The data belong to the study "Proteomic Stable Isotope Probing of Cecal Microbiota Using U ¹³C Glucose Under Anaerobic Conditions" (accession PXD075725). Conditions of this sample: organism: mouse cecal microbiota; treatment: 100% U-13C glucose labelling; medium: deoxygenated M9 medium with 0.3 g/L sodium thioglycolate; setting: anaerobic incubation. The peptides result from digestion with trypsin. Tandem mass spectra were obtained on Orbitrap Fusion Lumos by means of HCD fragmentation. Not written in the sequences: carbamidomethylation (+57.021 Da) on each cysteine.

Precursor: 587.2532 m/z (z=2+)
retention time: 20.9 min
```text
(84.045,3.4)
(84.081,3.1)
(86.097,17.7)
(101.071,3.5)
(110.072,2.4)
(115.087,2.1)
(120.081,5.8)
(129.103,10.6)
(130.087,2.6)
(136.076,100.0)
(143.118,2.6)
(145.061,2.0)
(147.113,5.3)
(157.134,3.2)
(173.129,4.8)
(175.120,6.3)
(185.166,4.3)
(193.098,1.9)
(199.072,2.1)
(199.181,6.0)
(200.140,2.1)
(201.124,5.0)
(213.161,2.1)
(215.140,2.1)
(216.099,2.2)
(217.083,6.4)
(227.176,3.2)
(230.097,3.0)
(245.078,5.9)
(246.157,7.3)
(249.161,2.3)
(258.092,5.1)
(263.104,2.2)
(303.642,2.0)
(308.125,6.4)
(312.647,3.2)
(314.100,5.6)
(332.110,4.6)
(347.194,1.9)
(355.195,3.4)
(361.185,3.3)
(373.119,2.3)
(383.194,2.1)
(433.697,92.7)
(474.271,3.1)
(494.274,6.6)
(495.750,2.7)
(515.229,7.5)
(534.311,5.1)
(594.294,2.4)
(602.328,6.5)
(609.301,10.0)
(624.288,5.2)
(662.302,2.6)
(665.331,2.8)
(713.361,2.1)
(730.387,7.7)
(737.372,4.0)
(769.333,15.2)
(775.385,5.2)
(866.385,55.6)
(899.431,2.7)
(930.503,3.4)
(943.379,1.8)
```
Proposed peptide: SGYPCDTFAR
Estimated probability: 99%
PTMs: only the fixed ones; Error: -0.2 ppm; Matched intensity: 64%; Observed mass: 1172.492 Da; Stretches of unproven order: S1-G2, T7-F8
Ion assignments: 175.12 (y1), 246.16 (y2), 494.27 (y4), 609.30 (y5), 769.33 (y6), 866.39 (y7), 433.70 (y7(2+)), 515.23 (y8(2+)), 145.06 (b2), 308.13 (b3), 199.07 (int DT-H2O), 217.08 (int DT), 230.10 (int PC-CO), 258.09 (int PC), 373.12 (int PCD), 120.08 (imm F), 136.08 (imm Y)